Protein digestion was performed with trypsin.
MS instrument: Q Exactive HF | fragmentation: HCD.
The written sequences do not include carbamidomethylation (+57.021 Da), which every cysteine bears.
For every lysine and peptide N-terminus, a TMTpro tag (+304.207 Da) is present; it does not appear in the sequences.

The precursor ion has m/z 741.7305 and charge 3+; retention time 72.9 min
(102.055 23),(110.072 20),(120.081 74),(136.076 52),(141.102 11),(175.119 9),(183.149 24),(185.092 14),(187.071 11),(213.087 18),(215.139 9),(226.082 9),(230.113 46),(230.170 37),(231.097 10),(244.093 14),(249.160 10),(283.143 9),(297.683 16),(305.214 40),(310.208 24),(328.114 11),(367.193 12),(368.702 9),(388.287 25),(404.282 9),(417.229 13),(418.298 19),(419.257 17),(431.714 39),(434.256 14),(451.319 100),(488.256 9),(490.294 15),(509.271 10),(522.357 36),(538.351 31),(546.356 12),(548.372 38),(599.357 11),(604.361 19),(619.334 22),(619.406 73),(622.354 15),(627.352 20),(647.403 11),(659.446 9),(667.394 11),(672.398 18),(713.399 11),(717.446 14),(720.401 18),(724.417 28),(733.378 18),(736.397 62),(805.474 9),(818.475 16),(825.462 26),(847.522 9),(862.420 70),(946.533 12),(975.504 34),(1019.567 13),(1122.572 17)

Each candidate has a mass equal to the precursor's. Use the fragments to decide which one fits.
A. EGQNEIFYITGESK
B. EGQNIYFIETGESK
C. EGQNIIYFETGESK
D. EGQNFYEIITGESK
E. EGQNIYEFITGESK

Answer: A (EGQNEIFYITGESK). Matched b and y ions by option: 11 for A, 8 for B, 8 for C, 8 for D and 8 for E.

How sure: 99%
Fragment matches:
- 102.055: E immonium
- 120.081: F immonium
- 136.076: Y immonium
- 305.214: whole tag
- 434.256: b(1)
- 451.319: y(1)
- 538.351: y(2)
- 619.334: b(3)
- 667.394: y(3)
- 724.417: y(4)
- 733.378: b(4)
- 825.462: y(5)
- 862.420: b(5)
- 975.504: b(6)
- 1122.572: b(7)